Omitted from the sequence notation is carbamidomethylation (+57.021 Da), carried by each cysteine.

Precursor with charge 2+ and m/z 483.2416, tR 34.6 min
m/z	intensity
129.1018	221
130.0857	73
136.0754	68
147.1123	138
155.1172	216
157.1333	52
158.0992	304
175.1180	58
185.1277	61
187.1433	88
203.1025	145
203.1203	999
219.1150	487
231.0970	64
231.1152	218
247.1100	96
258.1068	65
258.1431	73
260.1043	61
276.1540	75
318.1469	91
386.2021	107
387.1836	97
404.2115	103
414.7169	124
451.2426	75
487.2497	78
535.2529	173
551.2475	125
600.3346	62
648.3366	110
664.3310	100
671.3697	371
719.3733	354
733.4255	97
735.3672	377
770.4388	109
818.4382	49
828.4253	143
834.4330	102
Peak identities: 147.1123 y1 +K, 276.1540 y2 +E, 404.2115 y3 +Q, 535.2529 y4 +M, 648.3366 y5 +L, 719.3733 y6 +A, 818.4382 y7 +V, 247.1100 b2 +M(+15.99)V, 318.1469 b3 +A, 129.1018 y1-H2O, 130.0857 y1-NH3, 258.1431 y2-H2O, 386.2021 y3-H2O, 387.1836 y3-NH3, 219.1150 a2, 451.2426 p-CH4SO++
Top candidate: M(+15.99)VALMQEK, 80%; or MVALM(+15.99)QEK, 15%
Same sequence; the site is what is uncertain.
Precursor neutral mass: 964.469 Da

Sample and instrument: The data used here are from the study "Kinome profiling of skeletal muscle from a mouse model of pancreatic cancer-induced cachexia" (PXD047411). Taxonomy: Mus musculus. Conditions of this sample: strain: C57BL/6J; material: quadriceps muscle; extract: multiplexed kinase inhibitor bead enrichment. The digestion used trypsin. Fragmentation: HCD; instrument: Q Exactive HF.